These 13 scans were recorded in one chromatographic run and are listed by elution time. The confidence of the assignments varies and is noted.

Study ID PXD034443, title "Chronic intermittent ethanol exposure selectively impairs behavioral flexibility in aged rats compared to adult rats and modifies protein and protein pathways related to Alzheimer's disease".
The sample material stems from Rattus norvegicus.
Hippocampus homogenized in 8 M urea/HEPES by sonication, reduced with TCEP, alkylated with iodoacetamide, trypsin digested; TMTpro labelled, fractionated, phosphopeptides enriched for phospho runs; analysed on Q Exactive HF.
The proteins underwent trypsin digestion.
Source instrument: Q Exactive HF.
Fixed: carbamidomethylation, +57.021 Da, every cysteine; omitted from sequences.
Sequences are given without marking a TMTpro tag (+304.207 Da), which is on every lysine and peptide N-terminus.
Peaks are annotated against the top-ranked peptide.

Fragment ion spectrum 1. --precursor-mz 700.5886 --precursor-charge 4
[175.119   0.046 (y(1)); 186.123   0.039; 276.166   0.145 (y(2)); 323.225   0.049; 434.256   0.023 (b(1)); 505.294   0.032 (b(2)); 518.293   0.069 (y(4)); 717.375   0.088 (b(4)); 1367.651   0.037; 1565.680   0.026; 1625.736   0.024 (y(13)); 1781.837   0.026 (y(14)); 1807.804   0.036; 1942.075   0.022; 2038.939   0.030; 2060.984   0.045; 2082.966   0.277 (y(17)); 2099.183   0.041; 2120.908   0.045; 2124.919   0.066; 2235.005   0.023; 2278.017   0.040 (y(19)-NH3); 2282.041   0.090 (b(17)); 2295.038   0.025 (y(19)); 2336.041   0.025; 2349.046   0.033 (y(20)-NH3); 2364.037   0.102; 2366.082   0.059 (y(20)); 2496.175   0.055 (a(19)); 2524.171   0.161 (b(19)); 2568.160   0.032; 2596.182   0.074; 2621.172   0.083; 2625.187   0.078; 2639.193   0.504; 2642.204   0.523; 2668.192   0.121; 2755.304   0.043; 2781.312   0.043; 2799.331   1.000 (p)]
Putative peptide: EAPDTAEREETQQQVQDLETR and a sodium ion in place of a proton (+21.982 Da), position not fixed by the fragments
How sure: about even, 40%

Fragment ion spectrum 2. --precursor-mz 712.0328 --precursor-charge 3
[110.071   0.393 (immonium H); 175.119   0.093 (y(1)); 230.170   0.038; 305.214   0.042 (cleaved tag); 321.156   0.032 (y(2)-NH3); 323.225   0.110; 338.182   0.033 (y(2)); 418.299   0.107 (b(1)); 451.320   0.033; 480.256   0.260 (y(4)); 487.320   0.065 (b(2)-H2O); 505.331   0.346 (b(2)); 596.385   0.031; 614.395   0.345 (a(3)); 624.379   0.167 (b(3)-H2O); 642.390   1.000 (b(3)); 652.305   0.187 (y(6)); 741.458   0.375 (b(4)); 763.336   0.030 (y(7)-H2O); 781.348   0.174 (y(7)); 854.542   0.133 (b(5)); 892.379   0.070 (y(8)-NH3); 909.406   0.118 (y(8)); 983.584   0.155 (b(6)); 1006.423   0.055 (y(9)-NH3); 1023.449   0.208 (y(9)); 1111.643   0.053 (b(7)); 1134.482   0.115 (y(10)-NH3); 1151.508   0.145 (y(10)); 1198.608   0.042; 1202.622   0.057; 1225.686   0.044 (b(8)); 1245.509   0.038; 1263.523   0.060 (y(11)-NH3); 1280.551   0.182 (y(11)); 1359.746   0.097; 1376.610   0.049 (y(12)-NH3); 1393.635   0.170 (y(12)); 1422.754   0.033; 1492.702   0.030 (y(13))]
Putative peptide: ISHVLEQNQEGDAAYR
How sure: almost certain, 99%

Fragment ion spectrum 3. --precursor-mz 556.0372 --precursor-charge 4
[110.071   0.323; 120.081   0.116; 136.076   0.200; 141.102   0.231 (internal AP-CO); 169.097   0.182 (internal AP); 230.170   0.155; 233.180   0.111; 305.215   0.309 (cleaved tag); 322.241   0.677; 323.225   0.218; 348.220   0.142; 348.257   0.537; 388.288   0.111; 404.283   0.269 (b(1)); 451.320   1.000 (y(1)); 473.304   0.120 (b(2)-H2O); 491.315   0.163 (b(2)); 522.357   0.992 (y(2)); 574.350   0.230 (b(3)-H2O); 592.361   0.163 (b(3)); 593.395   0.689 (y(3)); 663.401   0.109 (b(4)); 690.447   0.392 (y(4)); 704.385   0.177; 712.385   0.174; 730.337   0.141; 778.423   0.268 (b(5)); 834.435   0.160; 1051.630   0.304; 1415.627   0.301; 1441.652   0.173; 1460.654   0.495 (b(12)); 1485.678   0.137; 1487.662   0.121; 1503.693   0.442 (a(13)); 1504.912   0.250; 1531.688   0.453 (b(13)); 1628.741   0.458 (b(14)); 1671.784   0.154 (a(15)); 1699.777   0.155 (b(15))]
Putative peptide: VSTADSTQVDGGAPAAK + a calcium ion in place of two protons (+37.947 Da) (site open)
How sure: highly likely, 90%

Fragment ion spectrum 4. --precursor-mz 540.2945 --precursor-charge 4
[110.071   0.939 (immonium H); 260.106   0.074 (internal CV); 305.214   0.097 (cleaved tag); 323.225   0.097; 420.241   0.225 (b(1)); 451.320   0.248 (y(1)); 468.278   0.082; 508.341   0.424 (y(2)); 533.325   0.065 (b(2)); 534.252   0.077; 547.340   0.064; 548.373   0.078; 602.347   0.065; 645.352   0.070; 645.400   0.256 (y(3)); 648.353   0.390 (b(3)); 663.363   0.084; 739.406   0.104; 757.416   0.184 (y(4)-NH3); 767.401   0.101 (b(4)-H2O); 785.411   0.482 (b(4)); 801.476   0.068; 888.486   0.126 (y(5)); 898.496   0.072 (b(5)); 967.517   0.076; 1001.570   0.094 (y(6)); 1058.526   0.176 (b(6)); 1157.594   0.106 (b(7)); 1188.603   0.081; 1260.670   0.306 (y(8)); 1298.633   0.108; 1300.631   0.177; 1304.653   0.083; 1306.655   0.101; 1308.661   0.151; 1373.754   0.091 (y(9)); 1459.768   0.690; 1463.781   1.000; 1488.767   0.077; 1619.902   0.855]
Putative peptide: DLN(deam)HICVINEHGK
How sure: almost certain, 99%

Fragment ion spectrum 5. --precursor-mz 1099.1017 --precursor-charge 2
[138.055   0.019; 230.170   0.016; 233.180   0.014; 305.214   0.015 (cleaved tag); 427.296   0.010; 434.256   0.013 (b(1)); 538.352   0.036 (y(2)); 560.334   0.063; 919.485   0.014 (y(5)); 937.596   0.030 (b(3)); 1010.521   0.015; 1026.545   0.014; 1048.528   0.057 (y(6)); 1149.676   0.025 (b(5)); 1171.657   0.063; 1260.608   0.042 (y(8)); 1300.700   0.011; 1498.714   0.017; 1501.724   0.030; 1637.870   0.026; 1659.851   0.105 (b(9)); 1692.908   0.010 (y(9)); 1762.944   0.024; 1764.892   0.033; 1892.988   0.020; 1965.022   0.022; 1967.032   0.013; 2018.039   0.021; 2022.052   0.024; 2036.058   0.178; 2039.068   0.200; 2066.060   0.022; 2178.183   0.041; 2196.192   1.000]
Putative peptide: EAKPDELMDSK with a sodium ion in place of a proton (+21.982 Da); the site is not settled
How sure: about even, 40%

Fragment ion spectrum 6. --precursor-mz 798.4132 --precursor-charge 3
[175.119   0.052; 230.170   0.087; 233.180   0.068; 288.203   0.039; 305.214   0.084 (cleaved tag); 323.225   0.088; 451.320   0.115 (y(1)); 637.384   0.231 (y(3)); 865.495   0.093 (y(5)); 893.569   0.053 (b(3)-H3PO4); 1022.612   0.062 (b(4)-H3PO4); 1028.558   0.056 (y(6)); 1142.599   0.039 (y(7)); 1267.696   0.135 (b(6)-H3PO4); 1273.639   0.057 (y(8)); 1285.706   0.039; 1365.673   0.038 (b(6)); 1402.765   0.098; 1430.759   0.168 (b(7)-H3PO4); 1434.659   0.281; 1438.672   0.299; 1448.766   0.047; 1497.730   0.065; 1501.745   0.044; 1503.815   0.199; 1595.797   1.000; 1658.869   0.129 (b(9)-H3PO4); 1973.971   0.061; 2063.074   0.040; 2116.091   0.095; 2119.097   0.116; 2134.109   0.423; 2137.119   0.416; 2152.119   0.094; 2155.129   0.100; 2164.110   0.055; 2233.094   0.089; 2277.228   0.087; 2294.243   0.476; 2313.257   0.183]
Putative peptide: SKS(ph)EMNYIDGEK
How sure: about even, 55%
Not ruled out: S(ph)KSEMNYIDGEK [about even, 40%]
Same sequence; the site is what is uncertain.

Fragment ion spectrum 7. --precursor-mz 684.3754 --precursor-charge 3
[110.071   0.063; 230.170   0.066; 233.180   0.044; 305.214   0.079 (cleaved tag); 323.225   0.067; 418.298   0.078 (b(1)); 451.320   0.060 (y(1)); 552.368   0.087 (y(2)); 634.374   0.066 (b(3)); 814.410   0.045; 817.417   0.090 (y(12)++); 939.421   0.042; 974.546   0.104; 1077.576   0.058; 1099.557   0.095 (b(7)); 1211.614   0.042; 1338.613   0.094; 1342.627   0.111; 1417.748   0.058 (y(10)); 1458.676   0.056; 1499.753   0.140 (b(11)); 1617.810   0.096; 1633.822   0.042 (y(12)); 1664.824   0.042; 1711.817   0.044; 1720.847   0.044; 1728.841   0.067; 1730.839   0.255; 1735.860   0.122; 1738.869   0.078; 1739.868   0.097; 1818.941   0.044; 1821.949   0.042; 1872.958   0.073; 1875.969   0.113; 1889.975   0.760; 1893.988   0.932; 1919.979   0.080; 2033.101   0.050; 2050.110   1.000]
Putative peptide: ISEVQTDVSVDTK + a sodium ion in place of a proton (+21.982 Da) (site open)
How sure: about even, 40%

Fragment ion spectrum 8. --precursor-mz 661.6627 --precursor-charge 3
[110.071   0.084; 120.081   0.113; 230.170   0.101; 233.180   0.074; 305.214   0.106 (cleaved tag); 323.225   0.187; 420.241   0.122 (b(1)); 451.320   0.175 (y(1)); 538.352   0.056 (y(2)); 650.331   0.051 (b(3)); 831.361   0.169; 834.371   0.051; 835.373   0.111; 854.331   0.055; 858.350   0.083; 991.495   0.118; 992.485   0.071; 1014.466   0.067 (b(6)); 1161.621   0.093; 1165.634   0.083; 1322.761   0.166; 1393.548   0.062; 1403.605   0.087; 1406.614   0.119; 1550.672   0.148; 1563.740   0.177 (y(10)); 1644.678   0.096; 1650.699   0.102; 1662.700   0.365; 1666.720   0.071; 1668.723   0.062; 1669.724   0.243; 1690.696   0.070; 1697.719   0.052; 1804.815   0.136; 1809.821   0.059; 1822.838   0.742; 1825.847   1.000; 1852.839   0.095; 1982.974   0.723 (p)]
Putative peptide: DTEQVDNWMSK plus a sodium ion in place of a proton (+21.982 Da), site not determined
How sure: about even, 40%

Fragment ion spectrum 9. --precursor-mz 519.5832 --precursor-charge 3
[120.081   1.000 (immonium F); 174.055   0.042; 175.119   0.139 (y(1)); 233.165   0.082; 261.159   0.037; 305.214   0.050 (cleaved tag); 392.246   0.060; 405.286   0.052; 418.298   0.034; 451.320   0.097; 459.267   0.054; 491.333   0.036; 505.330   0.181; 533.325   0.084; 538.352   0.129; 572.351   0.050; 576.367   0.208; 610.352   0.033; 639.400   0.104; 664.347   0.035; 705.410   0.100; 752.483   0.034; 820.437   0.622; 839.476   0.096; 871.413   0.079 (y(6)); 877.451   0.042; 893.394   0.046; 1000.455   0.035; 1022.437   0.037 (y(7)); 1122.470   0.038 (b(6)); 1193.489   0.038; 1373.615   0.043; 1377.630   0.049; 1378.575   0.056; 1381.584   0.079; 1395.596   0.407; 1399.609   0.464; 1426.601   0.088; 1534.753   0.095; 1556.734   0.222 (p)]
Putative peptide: TEEFCEIFR, carrying a sodium ion in place of a proton (+21.982 Da) at an undetermined site
How sure: about even, 40%

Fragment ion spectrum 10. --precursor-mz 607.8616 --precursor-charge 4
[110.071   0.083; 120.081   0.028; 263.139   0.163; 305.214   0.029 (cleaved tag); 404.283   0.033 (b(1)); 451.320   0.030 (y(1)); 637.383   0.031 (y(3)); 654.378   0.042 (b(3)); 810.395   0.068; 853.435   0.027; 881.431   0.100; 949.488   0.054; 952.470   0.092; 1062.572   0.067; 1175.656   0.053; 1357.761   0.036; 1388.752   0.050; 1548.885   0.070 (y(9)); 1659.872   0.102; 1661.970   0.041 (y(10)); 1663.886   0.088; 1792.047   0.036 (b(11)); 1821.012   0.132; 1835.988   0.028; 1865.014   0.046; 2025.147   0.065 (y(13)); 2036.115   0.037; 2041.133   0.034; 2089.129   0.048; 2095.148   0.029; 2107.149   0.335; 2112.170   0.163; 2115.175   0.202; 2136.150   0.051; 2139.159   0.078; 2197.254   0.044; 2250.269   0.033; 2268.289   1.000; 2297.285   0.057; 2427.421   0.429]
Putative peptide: VYSILGATLKDEGK, carrying a sodium ion in place of a proton (+21.982 Da) at an undetermined site
How sure: about even, 40%

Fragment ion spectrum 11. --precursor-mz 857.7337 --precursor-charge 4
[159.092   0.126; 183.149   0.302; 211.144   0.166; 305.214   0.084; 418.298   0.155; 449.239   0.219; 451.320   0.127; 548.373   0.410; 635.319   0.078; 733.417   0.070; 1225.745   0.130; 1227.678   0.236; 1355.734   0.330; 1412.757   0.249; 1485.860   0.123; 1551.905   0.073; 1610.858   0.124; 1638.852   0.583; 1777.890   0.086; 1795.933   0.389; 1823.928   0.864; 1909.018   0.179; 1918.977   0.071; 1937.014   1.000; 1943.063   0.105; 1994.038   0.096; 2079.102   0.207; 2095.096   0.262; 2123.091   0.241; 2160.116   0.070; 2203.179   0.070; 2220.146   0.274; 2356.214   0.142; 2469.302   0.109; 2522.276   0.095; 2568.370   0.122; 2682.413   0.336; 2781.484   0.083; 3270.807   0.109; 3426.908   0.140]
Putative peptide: no confident match

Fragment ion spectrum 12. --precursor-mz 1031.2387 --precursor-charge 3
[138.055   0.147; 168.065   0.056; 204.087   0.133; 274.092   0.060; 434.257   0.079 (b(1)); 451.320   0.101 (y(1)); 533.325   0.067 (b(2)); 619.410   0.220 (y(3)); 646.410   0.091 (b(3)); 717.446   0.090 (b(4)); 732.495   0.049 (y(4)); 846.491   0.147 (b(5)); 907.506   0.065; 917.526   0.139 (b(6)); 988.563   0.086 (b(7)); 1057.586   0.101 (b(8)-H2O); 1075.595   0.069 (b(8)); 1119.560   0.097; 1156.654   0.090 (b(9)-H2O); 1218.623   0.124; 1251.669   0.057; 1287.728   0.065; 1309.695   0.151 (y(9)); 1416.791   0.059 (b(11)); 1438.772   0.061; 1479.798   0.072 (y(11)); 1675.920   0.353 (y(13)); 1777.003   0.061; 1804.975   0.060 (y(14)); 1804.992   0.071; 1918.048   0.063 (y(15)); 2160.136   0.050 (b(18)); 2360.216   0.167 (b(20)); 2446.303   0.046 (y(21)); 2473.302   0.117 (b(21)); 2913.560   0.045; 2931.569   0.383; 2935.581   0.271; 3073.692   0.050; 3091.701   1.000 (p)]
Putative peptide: EVLAEAASVLEPVGLPEEAELPAK plus a sodium ion in place of a proton (+21.982 Da), site not determined
How sure: highly likely, 90%

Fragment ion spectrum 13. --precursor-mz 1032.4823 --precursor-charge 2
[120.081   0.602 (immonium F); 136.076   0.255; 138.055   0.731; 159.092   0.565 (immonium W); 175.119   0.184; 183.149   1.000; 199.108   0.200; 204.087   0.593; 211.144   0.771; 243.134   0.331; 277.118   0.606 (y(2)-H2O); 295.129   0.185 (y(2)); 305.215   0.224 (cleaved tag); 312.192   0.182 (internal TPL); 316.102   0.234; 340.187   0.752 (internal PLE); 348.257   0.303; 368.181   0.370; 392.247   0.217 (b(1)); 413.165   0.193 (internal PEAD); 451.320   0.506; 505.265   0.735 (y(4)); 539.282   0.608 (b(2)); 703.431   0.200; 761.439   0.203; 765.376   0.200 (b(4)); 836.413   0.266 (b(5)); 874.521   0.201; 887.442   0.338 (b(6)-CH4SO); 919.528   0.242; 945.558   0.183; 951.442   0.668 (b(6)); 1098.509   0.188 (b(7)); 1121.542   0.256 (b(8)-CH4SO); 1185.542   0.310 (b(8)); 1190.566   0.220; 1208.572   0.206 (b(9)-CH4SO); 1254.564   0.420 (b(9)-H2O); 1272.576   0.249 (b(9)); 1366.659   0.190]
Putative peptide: SM(ox)PEADFSSWTPLEF
How sure: almost certain, 99%